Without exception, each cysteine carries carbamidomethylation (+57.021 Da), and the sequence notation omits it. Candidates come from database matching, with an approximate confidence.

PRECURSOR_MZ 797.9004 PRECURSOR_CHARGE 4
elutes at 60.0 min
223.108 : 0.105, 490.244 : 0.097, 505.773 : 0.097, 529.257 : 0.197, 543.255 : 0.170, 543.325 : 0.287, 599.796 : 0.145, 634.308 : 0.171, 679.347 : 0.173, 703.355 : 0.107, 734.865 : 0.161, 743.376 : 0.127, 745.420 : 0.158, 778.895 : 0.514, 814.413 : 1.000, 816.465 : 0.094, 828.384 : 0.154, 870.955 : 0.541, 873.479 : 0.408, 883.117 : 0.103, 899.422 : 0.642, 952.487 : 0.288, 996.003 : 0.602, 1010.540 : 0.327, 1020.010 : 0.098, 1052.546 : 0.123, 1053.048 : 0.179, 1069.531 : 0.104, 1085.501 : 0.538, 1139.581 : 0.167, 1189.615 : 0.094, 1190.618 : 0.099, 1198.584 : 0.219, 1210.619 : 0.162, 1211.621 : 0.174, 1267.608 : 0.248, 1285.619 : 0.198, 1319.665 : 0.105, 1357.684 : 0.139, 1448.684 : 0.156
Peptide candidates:
* ADEVREQAWLSYLAAQFAEHGATTPASLR: 0.99
Theoretical neutral mass: 3187.5687 Da | Error: +1.2 ppm | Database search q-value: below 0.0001 | From protein: Nitronate monooxygenase (H16_B1763, Q0K0C9) | Position in protein: 86-114 | Order not shown by the fragments: A1-Q7, P25-R29
Annotated peaks:
223.108 : 0.105 (?), 490.244 : 0.097 (?), 505.773 : 0.097 (y10 2+), 529.257 : 0.197 (?), 543.255 : 0.170 (b9 2+), 543.325 : 0.287 (y5), 599.796 : 0.145 (b10 2+), 634.308 : 0.171 (b11-H2O 2+), 679.347 : 0.173 (y13 2+), 703.355 : 0.107 (?), 734.865 : 0.161 (y14-NH3 2+), 743.376 : 0.127 (y14 2+), 745.420 : 0.158 (y7), 778.895 : 0.514 (y15 2+), 814.413 : 1.000 (y16 2+), 816.465 : 0.094 (y8), 828.384 : 0.154 (b7), 870.955 : 0.541 (y17 2+), 873.479 : 0.408 (y9), 883.117 : 0.103 (?), 899.422 : 0.642 (b8), 952.487 : 0.288 (y18 2+), 996.003 : 0.602 (y19 2+), 1010.540 : 0.327 (y10), 1020.010 : 0.098 (?), 1052.546 : 0.123 (y20 2+), 1053.048 : 0.179 (y20 2+ M+1), 1069.531 : 0.104 (?), 1085.501 : 0.538 (b9), 1139.581 : 0.167 (y11), 1189.615 : 0.094 (?), 1190.618 : 0.099 (?), 1198.584 : 0.219 (b10), 1210.619 : 0.162 (y12), 1211.621 : 0.174 (y12 M+1), 1267.608 : 0.248 (b11-H2O), 1285.619 : 0.198 (b11), 1319.665 : 0.105 (?), 1357.684 : 0.139 (y13), 1448.684 : 0.156 (b12)

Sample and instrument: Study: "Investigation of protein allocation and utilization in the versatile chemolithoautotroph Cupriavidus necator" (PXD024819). Sample source (organism): Cupriavidus necator H16. Recorded for this sample: strain: H16 (DSM 428); genome: GCA_000009285.2; material: whole cells; setting: chemostat steady state; medium: minimal medium, ammonium limitation (fructose carbon source); dilution rate: 0.25 per hour. enzyme=trypsin. The mass spectrometer used was Q Exactive HF, with HCD as the fragmentation method.